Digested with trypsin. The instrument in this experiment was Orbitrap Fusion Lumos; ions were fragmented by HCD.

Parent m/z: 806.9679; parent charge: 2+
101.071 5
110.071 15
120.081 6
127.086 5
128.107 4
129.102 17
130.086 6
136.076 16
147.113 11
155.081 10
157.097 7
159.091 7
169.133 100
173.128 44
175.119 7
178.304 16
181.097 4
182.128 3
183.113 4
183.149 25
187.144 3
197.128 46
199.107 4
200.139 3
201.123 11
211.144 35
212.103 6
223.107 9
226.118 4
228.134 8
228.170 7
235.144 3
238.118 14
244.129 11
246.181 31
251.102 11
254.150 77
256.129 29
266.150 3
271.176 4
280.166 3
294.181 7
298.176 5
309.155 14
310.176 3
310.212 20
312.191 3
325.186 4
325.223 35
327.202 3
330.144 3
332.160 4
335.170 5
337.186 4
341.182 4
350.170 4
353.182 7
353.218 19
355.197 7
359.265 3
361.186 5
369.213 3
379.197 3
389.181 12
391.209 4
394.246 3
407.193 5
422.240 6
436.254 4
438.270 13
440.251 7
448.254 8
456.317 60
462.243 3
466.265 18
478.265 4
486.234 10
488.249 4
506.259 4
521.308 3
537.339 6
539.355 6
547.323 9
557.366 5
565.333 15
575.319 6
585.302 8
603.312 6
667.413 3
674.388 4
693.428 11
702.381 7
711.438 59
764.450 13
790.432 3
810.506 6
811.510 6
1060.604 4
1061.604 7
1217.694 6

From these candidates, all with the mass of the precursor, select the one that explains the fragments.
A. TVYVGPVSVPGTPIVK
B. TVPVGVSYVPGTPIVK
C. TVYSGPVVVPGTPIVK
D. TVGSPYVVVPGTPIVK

The answer is B.

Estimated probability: 0.98
Fragment assignments: 147.11 = y1; 246.18 = y2; 359.27 = y3; 456.32 = y4; 557.37 = y5; 711.44 = y7; 810.51 = y8; 1060.60 = y10; 201.12 = b2; 298.18 = b3; 129.10 = y1-H2O; 130.09 = y1-NH3; 228.17 = y2-H2O; 539.36 = y5-H2O; 693.43 = y7-H2O; 183.11 = b2-H2O; 280.17 = b3-H2O; 436.25 = b5-H2O; 173.13 = a2; 226.12 = int(GVS-H2O); 238.12 = int(PGT-H2O); 244.13 = int(GVS); 254.15 = int(PVG); 256.13 = int(PGT); 294.18 = int(TPI-H2O); 310.21 = int(PIV); 312.19 = int(TPI); 332.16 = int(VSY-H2O); 350.17 = int(VSY); 353.18 = int(PGTP); 353.22 = int(VPVG); 355.20 = int(VPGT); 369.21 = int(GTPI); 407.19 = int(GVSY); 440.25 = int(PVGVS); 466.27 = int(PGTPI); 565.33 = int(PGTPIV); 603.31 = int(PVGVSY); 136.08 = imm(Y)